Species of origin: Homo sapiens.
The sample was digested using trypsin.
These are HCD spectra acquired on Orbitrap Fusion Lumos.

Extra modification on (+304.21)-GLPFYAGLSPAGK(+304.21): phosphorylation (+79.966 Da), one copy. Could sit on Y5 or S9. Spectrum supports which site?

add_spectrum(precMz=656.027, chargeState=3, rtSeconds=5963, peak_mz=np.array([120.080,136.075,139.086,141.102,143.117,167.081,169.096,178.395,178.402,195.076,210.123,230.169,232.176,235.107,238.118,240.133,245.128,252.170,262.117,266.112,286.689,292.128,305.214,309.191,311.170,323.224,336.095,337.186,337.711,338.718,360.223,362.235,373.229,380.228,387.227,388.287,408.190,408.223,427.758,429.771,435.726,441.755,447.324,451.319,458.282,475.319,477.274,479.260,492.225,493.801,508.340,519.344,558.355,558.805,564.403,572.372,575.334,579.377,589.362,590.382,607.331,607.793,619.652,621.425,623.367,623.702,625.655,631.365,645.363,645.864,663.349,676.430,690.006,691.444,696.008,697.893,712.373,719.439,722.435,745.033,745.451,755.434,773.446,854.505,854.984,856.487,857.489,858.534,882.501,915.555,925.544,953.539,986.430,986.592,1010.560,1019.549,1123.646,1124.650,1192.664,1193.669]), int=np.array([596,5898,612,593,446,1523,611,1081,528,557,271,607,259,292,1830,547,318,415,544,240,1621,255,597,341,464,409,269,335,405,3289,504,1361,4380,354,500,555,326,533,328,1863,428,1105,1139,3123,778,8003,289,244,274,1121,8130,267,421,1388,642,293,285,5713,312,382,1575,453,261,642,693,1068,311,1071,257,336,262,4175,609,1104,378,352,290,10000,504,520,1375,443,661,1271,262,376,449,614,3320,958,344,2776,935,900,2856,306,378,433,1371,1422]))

It is S9, and not Y5, that fits b5 at 882.501, b6 at 953.539 and b7 at 1010.560. Position of the modification: S9. Written out: (+304.21)-GLPFYAGLS(+79.97)PAGK(+304.21).

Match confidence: 99%
Matched peaks:
mz,ion
120.080,Imm-F
136.075,Imm-Y
141.102,PA-CO internal
169.096,PA internal
235.107,YA internal
245.128,PF internal
292.128,YAG internal
305.214,intact tag
336.095,S(+79.97)PA internal
338.718,y4(2+)
362.235,b1
373.229,y5-H3PO4(2+)
408.190,PFY internal
429.771,y6-H3PO4(2+)
447.324,a2
451.319,y1
458.282,y7-H3PO4(2+)
475.319,b2
493.801,y8-H3PO4(2+)
508.340,y2
572.372,b3
575.334,y9-H3PO4(2+)
579.377,y3
623.367,precursor-H3PO4(3+)
623.702,precursor-H3PO4(3+) isotope
676.430,y4
691.444,a4
719.439,b4
745.451,y5-H3PO4
854.505,a5
858.534,y6-H3PO4
882.501,b5
915.555,y7-H3PO4
925.544,a6
953.539,b6
986.592,y8-H3PO4
1010.560,b7
1123.646,b8
1124.650,b8 isotope
1192.664,b9-H3PO4
1193.669,b9-H3PO4 isotope